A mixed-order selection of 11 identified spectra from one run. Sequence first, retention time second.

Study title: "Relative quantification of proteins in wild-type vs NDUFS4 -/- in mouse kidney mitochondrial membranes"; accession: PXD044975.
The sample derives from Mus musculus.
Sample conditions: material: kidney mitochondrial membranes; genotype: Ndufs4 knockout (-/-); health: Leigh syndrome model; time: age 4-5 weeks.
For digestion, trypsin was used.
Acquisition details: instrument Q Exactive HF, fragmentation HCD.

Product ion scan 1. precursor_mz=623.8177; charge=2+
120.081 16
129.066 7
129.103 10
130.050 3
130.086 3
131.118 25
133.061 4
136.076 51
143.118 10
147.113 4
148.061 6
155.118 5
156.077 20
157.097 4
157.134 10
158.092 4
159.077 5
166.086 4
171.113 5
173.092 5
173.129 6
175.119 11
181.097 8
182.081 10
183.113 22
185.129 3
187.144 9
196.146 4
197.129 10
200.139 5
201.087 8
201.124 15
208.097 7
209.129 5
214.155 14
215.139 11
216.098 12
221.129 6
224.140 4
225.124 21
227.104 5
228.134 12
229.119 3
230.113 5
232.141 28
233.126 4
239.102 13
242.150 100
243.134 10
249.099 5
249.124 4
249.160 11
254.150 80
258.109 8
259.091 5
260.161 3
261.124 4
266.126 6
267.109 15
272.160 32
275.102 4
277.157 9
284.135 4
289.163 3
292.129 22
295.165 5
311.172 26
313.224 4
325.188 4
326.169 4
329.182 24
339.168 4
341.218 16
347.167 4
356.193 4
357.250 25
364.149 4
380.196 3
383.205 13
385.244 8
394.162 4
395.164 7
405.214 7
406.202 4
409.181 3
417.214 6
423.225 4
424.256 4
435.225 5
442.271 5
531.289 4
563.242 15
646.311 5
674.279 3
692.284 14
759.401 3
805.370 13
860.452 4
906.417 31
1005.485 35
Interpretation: LQVTLESEDGR
Match probability: 99%
Assigned peaks: y(1) = 175.12 | y(2) = 232.14 | y(3) = 347.17 | y(5) = 563.24 | y(6) = 692.28 | y(7) = 805.37 | y(8) = 906.42 | y(9) = 1005.49 | b(2) = 242.15 | b(3) = 341.22 | b(4) = 442.27 | y(1)-NH3 = 158.09 | y(6)-H2O = 674.28 | b(2)-H2O = 224.14 | b(2)-NH3 = 225.12 | b(4)-H2O = 424.26 | a(2) = 214.16 | a(3) = 313.22 | internal QVT-H2O = 311.17 | internal QVT = 329.18
RT (min): 28.9

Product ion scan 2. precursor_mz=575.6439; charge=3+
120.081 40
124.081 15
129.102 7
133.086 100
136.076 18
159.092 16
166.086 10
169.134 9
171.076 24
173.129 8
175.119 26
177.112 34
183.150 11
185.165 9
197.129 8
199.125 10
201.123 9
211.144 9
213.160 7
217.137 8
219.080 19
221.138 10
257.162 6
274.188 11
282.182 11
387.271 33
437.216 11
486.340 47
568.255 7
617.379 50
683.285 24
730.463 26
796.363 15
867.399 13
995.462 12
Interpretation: DMLAHDIAQLMVLVR
Match probability: 99%
Assigned peaks: y(1) = 175.12 | y(2) = 274.19 | y(3) = 387.27 | y(4) = 486.34 | y(5) = 617.38 | y(6) = 730.46 | b(5) = 568.26 | b(6) = 683.29 | b(7) = 796.36 | b(8) = 867.40 | b(9) = 995.46 | y(2)-NH3 = 257.16 | a(2) = 219.08 | internal VL-CO = 185.17 | internal VL = 213.16 | internal LAHD = 437.22
RT (min): 70.1

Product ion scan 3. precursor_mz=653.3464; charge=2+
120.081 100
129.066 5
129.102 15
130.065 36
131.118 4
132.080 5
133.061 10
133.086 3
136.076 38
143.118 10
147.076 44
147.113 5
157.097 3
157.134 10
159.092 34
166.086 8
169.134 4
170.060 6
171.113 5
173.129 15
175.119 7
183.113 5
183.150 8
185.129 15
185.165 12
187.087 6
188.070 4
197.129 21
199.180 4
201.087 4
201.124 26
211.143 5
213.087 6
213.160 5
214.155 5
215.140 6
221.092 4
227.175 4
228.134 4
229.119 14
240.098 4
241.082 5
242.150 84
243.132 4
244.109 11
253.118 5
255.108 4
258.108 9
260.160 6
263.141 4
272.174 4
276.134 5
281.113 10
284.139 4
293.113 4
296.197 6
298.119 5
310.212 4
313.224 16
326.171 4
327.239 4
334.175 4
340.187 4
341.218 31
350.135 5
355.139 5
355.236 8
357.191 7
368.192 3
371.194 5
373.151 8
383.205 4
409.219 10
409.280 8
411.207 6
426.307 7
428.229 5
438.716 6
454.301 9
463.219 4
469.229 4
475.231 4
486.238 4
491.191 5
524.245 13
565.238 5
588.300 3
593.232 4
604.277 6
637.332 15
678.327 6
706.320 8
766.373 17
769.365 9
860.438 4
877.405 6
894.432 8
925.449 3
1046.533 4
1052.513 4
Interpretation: GALVLGYEGWLAG
Match probability: 99%
Assigned peaks: y(2) = 147.08 | y(3) = 260.16 | b(2) = 129.07 | b(3) = 242.15 | b(4) = 341.22 | b(5) = 454.30 | b(10) = 1046.53 | y(4)-H2O = 428.23 | a(3) = 214.16 | a(4) = 313.22 | a(5) = 426.31 | internal LGY = 334.18 | internal GYE = 350.14 | internal EGW-H2O = 355.14 | internal GWL = 357.19 | internal EGW = 373.15 | internal LGYE = 463.22 | internal EGWL = 486.24 | immonium Y = 136.08 | immonium W = 159.09
RT (min): 65.2

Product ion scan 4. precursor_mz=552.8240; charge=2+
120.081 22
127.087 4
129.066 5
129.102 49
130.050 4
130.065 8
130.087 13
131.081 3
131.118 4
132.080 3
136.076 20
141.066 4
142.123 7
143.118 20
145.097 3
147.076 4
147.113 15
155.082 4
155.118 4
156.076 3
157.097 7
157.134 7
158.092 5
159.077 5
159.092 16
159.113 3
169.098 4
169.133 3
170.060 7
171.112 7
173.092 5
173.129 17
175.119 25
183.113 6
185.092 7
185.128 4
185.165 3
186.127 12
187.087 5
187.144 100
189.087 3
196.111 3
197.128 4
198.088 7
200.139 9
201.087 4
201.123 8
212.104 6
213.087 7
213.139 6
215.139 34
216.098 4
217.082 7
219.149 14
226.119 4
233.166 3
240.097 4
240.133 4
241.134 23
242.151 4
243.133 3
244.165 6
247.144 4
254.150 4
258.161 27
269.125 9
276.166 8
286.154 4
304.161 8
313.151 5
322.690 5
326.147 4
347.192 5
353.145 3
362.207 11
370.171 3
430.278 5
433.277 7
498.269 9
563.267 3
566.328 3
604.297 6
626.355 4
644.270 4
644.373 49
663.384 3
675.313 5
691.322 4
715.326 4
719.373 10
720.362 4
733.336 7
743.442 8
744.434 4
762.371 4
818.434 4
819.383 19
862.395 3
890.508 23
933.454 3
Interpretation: TIFVPNTGKK
Match probability: 99%
Assigned peaks: y(1) = 147.11 | y(4) = 433.28 | y(6) = 644.37 | y(6)^2+ = 322.69 | y(7) = 743.44 | y(8) = 890.51 | b(2) = 215.14 | b(3) = 362.21 | y(1)-H2O = 129.10 | y(1)-NH3 = 130.09 | b(2)-H2O = 197.13 | a(2) = 187.14 | internal PNT = 313.15 | internal PNTG = 370.17 | internal PNTGK = 498.27 | immonium F = 120.08
RT (min): 18.4

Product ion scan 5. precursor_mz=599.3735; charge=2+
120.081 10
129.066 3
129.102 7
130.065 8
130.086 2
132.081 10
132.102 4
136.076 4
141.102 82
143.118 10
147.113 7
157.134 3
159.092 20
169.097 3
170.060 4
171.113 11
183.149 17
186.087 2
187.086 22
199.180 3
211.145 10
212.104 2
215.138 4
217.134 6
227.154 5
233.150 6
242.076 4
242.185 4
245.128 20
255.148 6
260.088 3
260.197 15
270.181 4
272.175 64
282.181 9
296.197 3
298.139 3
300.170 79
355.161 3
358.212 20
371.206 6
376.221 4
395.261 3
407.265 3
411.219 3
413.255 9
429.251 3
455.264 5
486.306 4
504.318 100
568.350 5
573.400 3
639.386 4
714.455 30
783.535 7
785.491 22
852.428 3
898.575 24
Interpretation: IWIAPIPFLK
Match probability: 99%
Assigned peaks: y(1) = 147.11 | y(2) = 260.20 | y(3) = 407.27 | y(4) = 504.32 | y(6) = 714.46 | y(7) = 785.49 | y(8) = 898.58 | b(2) = 300.17 | b(3) = 413.26 | y(1)-H2O = 129.10 | y(1)-NH3 = 130.09 | y(2)-H2O = 242.19 | y(4)-H2O = 486.31 | a(2) = 272.18 | internal AP-CO = 141.10 | internal AP = 169.10 | internal PI-CO = 183.15 | internal PI = 211.15 | internal PF-CO = 217.13 | internal PF = 245.13 | internal IAP = 282.18 | internal IPF = 358.21 | internal WIA = 371.21 | internal PIPF = 455.26 | internal PIPFL = 568.35 | immonium F = 120.08 | immonium W = 159.09
RT (min): 62.4

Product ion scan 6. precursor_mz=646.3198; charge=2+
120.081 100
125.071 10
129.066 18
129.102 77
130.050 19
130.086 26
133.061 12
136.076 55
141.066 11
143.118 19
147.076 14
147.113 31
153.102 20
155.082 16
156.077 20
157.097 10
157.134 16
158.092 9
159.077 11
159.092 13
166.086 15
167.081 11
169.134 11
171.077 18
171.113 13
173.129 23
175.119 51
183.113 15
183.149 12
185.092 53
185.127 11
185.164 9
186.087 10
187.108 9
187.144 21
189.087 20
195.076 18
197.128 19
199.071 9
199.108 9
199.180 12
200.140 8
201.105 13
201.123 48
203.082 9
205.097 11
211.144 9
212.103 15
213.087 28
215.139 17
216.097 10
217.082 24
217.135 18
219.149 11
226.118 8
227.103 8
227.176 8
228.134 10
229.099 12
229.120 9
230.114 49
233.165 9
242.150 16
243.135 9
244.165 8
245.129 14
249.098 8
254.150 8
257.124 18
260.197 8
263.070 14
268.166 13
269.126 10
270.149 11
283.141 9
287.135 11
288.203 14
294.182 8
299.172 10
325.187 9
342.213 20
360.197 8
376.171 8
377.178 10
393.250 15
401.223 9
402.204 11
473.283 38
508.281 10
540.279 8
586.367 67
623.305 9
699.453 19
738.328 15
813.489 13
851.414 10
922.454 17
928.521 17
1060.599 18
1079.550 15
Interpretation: SEM[+15.9949]DNILANLR
Match probability: 99%
Assigned peaks: y(1) = 175.12 | y(2) = 288.20 | y(4) = 473.28 | y(5) = 586.37 | y(6) = 699.45 | y(7) = 813.49 | y(8) = 928.52 | b(2) = 217.08 | y(1)-NH3 = 158.09 | b(2)-H2O = 199.07 | a(2) = 189.09
RT (min): 40.6

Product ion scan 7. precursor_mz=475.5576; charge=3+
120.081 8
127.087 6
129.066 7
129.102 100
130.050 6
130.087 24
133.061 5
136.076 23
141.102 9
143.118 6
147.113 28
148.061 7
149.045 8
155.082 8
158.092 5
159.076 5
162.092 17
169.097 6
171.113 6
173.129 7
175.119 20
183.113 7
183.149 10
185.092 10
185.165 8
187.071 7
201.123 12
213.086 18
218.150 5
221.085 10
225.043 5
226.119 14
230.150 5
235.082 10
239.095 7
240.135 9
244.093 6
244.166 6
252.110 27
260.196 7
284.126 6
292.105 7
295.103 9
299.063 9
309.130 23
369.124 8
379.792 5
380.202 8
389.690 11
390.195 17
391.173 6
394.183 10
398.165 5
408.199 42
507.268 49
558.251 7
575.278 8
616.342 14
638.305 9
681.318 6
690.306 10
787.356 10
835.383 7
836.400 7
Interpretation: NHGVVMPDANKEN
Match probability: 99%
Assigned peaks: y(1) = 133.06 | y(3) = 390.20 | y(5) = 575.28 | y(6) = 690.31 | y(7) = 787.36 | y(7)^2+ = 394.18 | b(2) = 252.11 | b(3) = 309.13 | b(4) = 408.20 | b(5) = 507.27 | b(6) = 638.31 | y(2)-H2O = 244.09 | y(5)-NH3 = 558.25 | b(2)-NH3 = 235.08 | b(3)-NH3 = 292.11 | b(4)-NH3 = 391.17 | a(4) = 380.20 | internal PDA = 284.13 | internal PDAN = 398.17
RT (min): 15.0

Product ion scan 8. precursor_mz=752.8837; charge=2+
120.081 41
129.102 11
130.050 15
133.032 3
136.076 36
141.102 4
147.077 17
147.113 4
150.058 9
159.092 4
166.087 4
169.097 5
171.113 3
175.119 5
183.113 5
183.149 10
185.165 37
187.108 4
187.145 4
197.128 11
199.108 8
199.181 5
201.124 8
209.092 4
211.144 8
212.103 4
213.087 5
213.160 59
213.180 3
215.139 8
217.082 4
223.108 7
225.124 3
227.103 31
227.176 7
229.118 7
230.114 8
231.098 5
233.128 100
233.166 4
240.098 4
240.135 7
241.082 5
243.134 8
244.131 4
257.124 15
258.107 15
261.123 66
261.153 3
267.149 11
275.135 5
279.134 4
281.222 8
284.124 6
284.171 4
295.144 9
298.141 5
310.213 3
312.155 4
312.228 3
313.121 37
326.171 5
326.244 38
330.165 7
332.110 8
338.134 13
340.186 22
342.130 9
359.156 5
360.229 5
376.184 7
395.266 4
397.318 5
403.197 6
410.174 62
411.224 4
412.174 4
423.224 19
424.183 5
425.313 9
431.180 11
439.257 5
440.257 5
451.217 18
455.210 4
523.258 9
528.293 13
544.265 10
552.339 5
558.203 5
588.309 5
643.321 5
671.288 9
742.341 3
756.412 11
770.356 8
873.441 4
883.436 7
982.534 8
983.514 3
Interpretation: VLIVSEDPELPYM
Match probability: 99%
Assigned peaks: y(1) = 150.06 | y(2) = 313.12 | y(3) = 410.17 | y(4) = 523.26 | b(2) = 213.16 | b(3) = 326.24 | b(4) = 425.31 | b(7) = 756.41 | a(2) = 185.17 | a(4) = 397.32 | internal SED = 332.11 | internal PEL = 340.19 | internal EDP = 342.13 | internal VSED = 431.18 | internal DPEL = 455.21 | immonium Y = 136.08
RT (min): 61.3

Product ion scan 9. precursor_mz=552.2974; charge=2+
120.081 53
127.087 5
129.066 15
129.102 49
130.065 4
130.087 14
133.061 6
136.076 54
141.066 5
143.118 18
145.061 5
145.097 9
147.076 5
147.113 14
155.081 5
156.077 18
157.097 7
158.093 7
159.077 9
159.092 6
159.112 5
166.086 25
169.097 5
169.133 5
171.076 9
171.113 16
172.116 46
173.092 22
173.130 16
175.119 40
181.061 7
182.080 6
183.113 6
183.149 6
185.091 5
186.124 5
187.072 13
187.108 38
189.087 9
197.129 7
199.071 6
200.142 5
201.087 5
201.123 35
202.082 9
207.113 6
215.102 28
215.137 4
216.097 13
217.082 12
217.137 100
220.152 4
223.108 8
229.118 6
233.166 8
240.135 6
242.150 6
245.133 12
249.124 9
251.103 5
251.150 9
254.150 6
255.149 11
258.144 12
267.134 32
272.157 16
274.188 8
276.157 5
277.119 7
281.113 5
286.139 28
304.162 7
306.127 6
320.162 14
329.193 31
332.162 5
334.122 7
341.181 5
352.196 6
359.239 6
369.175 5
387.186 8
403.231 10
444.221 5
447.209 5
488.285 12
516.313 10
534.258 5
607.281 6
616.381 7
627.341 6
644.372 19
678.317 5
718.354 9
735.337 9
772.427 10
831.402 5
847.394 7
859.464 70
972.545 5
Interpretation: MISQQLVER
Match probability: 99%
Assigned peaks: y(1) = 175.12 | y(2) = 304.16 | y(3) = 403.23 | y(4) = 516.31 | y(5) = 644.37 | y(6) = 772.43 | y(7) = 859.46 | y(8) = 972.55 | b(2) = 245.13 | b(3) = 332.16 | y(1)-NH3 = 158.09 | y(5)-NH3 = 627.34 | a(2) = 217.14
RT (min): 27.0

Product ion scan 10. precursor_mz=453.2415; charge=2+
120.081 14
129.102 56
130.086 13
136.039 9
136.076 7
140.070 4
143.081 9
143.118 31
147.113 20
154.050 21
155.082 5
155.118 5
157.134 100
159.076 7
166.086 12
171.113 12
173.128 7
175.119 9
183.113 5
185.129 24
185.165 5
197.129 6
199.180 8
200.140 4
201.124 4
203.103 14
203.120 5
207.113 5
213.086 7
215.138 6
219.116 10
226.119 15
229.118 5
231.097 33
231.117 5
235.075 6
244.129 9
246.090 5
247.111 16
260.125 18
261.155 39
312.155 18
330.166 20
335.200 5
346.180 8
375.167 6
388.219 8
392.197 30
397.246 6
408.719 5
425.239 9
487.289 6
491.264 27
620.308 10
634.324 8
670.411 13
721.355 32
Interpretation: ALTEVMNK
Match probability: 99%
Assigned peaks: y(1) = 147.11 | y(2) = 261.16 | y(3) = 392.20 | y(4) = 491.26 | y(5) = 620.31 | y(6) = 721.36 | b(2) = 185.13 | y(1)-H2O = 129.10 | y(1)-NH3 = 130.09 | y(2)-NH3 = 244.13 | y(3)-NH3 = 375.17 | y(7)-H2O^2+ = 408.72 | a(2) = 157.13 | internal TEV-H2O = 312.16 | internal TEV = 330.17
RT (min): 18.7

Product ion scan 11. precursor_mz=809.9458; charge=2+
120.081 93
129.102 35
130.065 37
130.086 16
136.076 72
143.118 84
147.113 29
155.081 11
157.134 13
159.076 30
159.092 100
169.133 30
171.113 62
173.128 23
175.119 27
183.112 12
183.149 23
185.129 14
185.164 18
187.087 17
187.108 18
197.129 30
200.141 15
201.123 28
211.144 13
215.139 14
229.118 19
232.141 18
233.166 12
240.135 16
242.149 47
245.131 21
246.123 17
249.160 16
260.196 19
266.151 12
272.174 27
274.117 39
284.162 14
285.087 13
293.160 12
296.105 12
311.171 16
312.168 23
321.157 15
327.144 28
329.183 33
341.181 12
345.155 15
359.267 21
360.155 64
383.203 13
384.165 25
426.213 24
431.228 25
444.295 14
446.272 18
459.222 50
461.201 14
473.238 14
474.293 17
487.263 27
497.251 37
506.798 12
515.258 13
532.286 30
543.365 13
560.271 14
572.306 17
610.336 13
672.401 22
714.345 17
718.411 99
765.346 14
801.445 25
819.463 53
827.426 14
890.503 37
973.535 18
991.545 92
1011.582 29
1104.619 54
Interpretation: GIASWITATPFDVIK
Match probability: 99%
Assigned peaks: y(1) = 147.11 | y(2) = 260.20 | y(3) = 359.27 | y(4) = 474.29 | y(6) = 718.41 | y(7) = 819.46 | y(8) = 890.50 | y(9) = 991.55 | y(10) = 1104.62 | b(2) = 171.11 | b(3) = 242.15 | b(4) = 329.18 | b(5) = 515.26 | y(1)-H2O = 129.10 | y(1)-NH3 = 130.09 | y(9)-H2O = 973.54 | y(9)-H2O^2+ = 487.26 | b(4)-H2O = 311.17 | b(5)-H2O = 497.25 | b(6)-H2O = 610.34 | a(2) = 143.12 | p-NH3^2+ = 801.45 | internal IA-CO = 157.13 | internal AS = 159.08 | internal IA = 185.13 | internal IT-H2O = 197.13 | internal IT = 215.14 | internal SW-CO = 246.12 | internal SW = 274.12 | internal ASW-H2O = 327.14 | internal ASW = 345.16 | internal PFD = 360.16 | internal PFDV = 459.22 | internal TPFD = 461.20 | internal PFDVI = 572.31 | immonium F = 120.08 | immonium W = 159.09
RT (min): 65.0